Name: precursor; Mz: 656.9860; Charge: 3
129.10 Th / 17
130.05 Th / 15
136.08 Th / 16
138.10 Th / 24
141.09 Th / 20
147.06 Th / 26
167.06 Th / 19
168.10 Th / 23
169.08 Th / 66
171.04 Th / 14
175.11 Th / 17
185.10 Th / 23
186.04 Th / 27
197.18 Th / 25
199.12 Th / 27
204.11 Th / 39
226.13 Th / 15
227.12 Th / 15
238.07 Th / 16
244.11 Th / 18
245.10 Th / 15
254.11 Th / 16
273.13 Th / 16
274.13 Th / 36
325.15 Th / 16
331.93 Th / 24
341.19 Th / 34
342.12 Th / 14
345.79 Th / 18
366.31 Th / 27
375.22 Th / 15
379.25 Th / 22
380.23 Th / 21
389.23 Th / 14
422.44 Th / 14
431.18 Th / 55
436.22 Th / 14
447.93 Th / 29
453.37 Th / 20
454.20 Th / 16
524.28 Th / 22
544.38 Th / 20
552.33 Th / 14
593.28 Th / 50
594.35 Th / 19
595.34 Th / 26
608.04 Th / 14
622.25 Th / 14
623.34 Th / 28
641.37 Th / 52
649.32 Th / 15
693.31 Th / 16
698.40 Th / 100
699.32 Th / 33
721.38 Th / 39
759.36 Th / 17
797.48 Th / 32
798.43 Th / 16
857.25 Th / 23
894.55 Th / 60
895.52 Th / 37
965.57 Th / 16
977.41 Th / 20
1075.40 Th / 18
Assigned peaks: 129.10 y1-H2O, 147.06 y1, 345.79 b7-H3PO4²⁺, 389.23 b8-H3PO4²⁺, 431.18 y4, 447.93 y9²⁺, 524.28 b5, 544.38 y5, 593.28 b6-H3PO4, 594.35 b6-H3PO4 M+1, 623.34 y6-H2O, 641.37 y6, 698.40 y7, 699.32 y7 M+1, 797.48 y8, 894.55 y9, 895.52 y9 M+1, 965.57 y10, 977.41 b10-H3PO4, 1075.40 b10
Peptide matches:
#1 LTHGDS(+79.97)PSEAPVGPLGQVK [good, 85%]
#2 LTHGDSPS(+79.97)EAPVGPLGQVK [speculative, 10%]
The fragments leave the site open.
Error: +0.4 ppm
Share of listed intensity explained: 42%
Bond coverage: 9 of 18
Species: Mus musculus
Precursor neutral mass: 1967.936 Da
Residues whose order the peaks leave open: L1-D5, S6-E9, G16-V18

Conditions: The sample material stems from Mus musculus. MS/MS acquired on Orbitrap Fusion Lumos. Fragment tolerance: 0.5 m/z.